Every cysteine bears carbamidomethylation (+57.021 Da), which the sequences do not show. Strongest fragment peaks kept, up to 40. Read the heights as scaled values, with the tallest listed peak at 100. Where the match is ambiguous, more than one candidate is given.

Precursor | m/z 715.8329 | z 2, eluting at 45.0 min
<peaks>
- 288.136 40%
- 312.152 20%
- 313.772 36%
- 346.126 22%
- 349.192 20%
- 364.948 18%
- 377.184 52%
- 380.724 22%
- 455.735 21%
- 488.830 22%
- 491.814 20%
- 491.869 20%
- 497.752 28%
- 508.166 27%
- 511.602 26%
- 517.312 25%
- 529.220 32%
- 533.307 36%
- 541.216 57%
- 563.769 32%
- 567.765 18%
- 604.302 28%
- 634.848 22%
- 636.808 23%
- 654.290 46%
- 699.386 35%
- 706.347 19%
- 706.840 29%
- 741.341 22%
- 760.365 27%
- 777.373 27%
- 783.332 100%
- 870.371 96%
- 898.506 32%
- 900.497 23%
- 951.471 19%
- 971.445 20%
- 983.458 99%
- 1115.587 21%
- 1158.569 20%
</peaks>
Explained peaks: 541.216 y4, 654.290 y5 +L, 783.332 y6 +E, 870.371 y7 +S, 983.458 y8 +L, 636.808 y11^2 +FAA, 377.184 b4, 777.373 b8, 288.136 b3-H2O, 706.840 precursor-H2O^2
Likeliest peptide: GTFAALSELHCD(-18.01)K (tentative)

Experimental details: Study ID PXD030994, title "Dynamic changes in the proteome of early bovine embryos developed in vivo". The sample derives from Bos taurus. Recorded for this sample: strain: Holstein (donor dams); material: pooled embryos; setting: developed in vivo; time: 8-12 cell stage. Digestion protease: trypsin. Instrument | timsTOF Pro.